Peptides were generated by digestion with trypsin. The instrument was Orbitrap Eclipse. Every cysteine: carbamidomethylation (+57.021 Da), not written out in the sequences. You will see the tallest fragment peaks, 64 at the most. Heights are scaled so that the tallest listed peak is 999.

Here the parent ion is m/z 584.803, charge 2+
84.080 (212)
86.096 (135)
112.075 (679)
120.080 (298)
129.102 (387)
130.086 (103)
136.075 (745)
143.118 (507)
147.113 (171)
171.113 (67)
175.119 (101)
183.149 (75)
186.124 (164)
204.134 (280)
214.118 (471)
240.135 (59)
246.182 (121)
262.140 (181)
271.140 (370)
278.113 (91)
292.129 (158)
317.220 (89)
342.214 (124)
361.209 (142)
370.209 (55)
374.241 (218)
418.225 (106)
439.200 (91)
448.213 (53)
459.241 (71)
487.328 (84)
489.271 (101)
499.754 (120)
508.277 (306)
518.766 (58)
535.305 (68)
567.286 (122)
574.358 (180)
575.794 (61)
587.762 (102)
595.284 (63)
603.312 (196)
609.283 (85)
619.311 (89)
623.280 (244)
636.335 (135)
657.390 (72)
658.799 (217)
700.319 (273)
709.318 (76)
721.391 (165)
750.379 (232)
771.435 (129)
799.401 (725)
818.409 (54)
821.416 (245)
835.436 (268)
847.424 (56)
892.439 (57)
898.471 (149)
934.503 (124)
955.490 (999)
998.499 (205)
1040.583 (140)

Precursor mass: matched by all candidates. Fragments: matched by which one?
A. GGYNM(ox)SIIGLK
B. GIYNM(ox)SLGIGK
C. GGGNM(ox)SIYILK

Answer: B

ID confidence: 99%
Fragment annotation:
ion	m/z
imm. K-NH3	84.080
imm. L/I	86.096
y_1-H2O	129.102
y_1-NH3	130.086
imm. Y	136.075
a_2	143.118
y_1	147.113
b_2	171.113
y_2	204.134
y_3	317.220
y_4	374.241
y_8²⁺	418.225
y_5	487.328
y_9²⁺	499.754
y_6	574.358
precursor-H2O²⁺	575.794
y_7-CH4SO	657.390
y_7	721.391
y_8-CH4SO	771.435
y_8-NH3	818.409
y_8	835.436
y_9-CH4SO	934.503
y_9	998.499
Another precursor seems to contribute: GKYDLDHNSSGAATVAFNAGDVK/4 at m/z 585.03, with b_2 186.124, y_2 246.182, y_3 361.209, y_5 489.271, y_6 603.312, y_7 750.379, y_8 821.416